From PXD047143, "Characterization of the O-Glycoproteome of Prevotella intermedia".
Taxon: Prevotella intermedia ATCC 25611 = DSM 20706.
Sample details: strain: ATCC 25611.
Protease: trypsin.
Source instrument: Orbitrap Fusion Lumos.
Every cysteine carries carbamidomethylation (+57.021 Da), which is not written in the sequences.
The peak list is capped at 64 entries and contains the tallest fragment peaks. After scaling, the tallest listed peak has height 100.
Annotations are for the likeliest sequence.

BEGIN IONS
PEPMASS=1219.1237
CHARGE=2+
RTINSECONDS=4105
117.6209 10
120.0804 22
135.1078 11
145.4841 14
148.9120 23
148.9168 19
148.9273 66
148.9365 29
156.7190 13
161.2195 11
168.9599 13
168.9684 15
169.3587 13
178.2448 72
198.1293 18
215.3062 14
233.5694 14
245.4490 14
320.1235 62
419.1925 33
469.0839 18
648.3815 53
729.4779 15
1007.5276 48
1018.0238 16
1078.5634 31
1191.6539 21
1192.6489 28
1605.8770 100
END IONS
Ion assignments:
648.3815: y5
1007.5276: y8
1078.5634: y9
1191.6539: y10
1605.8770: y14
320.1235: b3
419.1925: b4
120.0804: immonium F
1192.6489: y10 isotope
Putative peptide: DGFVIDGQPGFILAPFDQVFVR (90%)
Bond coverage: 7 of 21
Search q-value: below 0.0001
Neutral mass: 2436.233 Da
Stretches of unproven order: D1-F3, I5-Q8, P9-I12, P15-D17, Q18-R22